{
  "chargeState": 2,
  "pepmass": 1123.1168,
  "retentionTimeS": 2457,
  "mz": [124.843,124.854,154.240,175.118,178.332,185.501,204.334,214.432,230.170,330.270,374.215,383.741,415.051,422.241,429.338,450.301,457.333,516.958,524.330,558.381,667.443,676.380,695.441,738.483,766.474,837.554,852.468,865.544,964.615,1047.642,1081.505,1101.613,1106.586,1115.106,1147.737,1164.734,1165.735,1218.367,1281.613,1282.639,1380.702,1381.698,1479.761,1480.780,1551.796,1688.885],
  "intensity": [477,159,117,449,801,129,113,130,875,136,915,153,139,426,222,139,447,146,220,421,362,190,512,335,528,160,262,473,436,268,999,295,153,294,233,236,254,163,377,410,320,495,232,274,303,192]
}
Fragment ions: y(1) 175.118; y(3) 374.215; y(9) 1081.505; y(11) 1281.613; y(12) 1380.702; y(13) 1479.761; b(2) 457.333; b(3) 558.381; b(4) 695.441; b(5) 766.474; b(6) 865.544; b(7) 964.615; b(9) 1164.734; b(8)-H2O 1047.642; a(1) 330.270; a(2) 429.338; a(4) 667.443; a(5) 738.483; a(6) 837.554; cleaved tag 230.170; b(9) iso1 1165.735; y(12) iso1 1381.698
Putative peptide: K[+229.1629]VTHAVVTVPAYFNDAQR [98%]
Modifications: a TMT 6/10/11-plex tag on K1; Chemical formula: C99[13C]4H162N27[15N]O28; Calculated monoisotopic mass: 2244.2218 Da; Precursor mass error: -1.2 ppm; Explained intensity: 61%; Bond coverage: 9 of 17; Protein: Endoplasmic reticulum chaperone BiP (HSPA5, P11021); Species: Homo sapiens

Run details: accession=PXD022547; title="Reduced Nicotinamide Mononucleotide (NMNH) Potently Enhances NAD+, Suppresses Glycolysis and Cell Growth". Sampled organism(s): Homo sapiens. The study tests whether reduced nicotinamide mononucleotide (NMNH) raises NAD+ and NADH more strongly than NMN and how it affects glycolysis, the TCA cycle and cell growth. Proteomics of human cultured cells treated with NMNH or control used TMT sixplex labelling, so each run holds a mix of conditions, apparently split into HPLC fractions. The proteins had been digested by trypsin. Fragmentation was carried out by HCD, with Orbitrap Fusion Lumos as the instrument.